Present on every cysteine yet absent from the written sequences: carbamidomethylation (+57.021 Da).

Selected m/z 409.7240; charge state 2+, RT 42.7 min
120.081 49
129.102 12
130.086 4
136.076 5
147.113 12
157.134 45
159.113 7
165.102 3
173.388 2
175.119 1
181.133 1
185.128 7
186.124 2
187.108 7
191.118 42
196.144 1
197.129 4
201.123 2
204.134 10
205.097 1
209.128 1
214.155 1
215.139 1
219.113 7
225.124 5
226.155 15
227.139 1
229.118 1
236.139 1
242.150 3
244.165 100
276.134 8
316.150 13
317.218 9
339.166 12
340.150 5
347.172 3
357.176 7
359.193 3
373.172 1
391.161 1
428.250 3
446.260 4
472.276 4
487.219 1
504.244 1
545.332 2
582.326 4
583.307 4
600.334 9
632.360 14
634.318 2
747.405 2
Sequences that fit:
1) AFQLDPK | 55%
2) AFQVEPK | 45%
Another sequence also explains some of the peaks.
Measured neutral mass: 817.433 Da
Assigned peaks (first sequence): Imm-F at 120.081, y1-H2O at 129.102, y1-NH3 at 130.086, y1 at 147.113, a2 at 191.118, int. LD-CO at 201.123, int. QL-CO at 214.155, b2 at 219.113, y2-H2O at 226.155, y2-NH3 at 227.139, int. LD at 229.118, int. QL at 242.150, y2 at 244.165, int. FQ at 276.134, b3 at 347.172, int. QLD at 357.176, y3 at 359.193, y4 at 472.276, int. FQLD at 504.244, y5-H2O at 582.326, y5-NH3 at 583.307, y5 at 600.334, y6 at 747.405

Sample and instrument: Sample details: organism: human gut microbiota; material: fecal microbes (stool). Proteins were digested with trypsin. Acquired on Orbitrap Fusion with HCD.